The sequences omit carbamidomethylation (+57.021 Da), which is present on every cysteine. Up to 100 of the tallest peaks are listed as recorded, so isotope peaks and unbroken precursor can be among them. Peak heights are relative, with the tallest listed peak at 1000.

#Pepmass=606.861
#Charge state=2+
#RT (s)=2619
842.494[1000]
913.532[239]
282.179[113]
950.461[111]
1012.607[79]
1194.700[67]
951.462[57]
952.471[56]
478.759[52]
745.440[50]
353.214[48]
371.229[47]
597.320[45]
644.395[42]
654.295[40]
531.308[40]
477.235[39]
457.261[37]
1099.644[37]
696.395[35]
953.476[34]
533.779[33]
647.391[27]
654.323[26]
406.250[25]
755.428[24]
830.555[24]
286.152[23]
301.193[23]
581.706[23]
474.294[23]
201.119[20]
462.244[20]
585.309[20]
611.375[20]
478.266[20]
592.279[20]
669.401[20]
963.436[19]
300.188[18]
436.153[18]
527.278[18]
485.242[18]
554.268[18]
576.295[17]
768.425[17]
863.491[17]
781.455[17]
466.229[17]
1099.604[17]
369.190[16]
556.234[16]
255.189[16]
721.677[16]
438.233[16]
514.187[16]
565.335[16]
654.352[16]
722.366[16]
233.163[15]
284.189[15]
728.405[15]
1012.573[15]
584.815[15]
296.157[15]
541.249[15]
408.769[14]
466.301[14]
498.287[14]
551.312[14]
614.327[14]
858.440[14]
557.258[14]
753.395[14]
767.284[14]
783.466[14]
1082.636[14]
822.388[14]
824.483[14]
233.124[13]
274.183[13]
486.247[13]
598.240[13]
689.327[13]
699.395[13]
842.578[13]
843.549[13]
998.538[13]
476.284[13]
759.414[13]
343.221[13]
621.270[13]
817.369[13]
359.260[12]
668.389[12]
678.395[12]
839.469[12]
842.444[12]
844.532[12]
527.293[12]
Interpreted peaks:
359.260,y3 +LVK
474.294,y4 +D
531.308,y5 +G
644.395,y6 +I
745.440,y7 +T
842.494,y8 +P
913.532,y9 +A
1012.607,y10 +V
1099.644,y11 +S
201.119,b2 +LS
300.188,b3 +V
371.229,b4 +A
457.261,y4-17
728.405,y7-17
824.483,y8-18
498.287,y10-17(2+)
282.179,b3-18
353.214,b4-18
551.312,b6-18
597.320,int. PTIGDL
Top candidate: LSVAPTIGDLVK
P(correct): 0.99
Other candidates: nothing close
Theoretical neutral mass: 1211.7125 Da
Matched intensity: 53%
Cleavages seen: 9 of 11
Neutral mass: 1211.707 Da
Cleavage: one end was not made by the enzyme
Order not fixed by the main ion series: L10-K12

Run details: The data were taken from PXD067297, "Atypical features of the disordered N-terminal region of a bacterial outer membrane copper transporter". Origin (species): Caulobacter vibrioides NA1000. Digestion: trypsin. MS used: timsTOF Pro.